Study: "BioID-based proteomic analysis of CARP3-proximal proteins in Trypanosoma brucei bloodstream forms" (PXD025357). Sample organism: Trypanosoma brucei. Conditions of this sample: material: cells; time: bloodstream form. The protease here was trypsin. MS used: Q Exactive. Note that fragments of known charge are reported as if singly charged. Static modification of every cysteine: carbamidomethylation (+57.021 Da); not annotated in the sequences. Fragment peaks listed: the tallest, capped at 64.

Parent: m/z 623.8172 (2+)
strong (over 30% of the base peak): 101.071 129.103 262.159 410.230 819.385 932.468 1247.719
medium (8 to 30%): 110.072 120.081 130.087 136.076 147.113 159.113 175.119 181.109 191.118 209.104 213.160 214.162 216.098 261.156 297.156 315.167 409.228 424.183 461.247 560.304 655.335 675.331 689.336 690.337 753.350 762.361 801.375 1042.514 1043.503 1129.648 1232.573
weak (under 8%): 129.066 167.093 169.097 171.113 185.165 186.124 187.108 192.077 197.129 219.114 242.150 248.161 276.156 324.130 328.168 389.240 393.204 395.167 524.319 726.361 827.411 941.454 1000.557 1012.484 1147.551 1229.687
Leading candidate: VSQLGSDGNLEK - 99%
Modified residues: none; Elemental formula: C51H87N15O21; Calculated mass: 1245.6201 Da; Explained intensity: 46%; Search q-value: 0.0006; Protein's organism: Trypanosoma brucei; Precursor neutral mass: 1245.620 Da
Fragment annotation:
147.113: y1
276.156: y2
389.240: y3
560.304: y5
675.331: y6
762.361: y7
819.385: y8
932.468: y9
1147.551: y11
187.108: b2
315.167: b3
129.103: y1-H2O
130.087: y1-NH3
801.375: y8-H2O
1042.514: y10-H2O
1043.503: y10-NH3
169.097: b2-H2O
297.156: b3-H2O
159.113: a2
101.071: imm(Q)